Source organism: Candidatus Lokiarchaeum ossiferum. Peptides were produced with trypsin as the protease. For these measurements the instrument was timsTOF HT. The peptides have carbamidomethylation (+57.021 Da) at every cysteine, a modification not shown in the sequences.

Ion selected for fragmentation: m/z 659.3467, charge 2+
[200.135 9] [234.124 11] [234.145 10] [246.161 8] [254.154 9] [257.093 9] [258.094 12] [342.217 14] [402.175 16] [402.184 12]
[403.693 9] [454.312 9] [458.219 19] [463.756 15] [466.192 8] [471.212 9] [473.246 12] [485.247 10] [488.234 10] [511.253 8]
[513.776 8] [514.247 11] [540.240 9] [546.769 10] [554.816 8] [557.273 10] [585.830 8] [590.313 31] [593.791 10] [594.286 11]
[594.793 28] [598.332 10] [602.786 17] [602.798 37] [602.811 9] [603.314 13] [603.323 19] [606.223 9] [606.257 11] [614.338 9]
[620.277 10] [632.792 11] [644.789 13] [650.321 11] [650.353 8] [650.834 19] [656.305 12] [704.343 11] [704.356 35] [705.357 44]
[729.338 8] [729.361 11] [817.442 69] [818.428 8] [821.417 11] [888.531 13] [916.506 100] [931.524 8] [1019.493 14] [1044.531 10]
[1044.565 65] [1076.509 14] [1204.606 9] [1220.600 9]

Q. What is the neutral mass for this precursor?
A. By the relation M = (m/z − 1.00728) × 2, M is 1316.679 Da.

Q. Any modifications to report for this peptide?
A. Negative.

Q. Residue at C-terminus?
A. K = lysine.

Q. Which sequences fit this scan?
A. ICQVLNNELSK
Confidence in the match: secure, 99%

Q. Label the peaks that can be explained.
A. [(234.15, "y2"), (402.18, "b3"), (513.78, "y9-H2O 2+"), (590.31, "y5"), (593.79, "y10-H2O 2+"), (594.29, "y10-NH3 2+"), (602.80, "y10 2+"), (614.34, "b5"), (650.83, "parent-NH3 2+"), (704.36, "y6"), (817.44, "y7"), (916.51, "y8"), (1044.57, "y9"), (1204.61, "y10")]

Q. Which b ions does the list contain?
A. b3 and b5.

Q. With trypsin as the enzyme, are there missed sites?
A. Zero.

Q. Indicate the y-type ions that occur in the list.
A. y2, y5, y6, y7, y8, y9 and y10.

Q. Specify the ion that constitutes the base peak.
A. The signal at m/z 916.506 is annotated y8: the last 8 residues (VLNNELSK), charge 1+.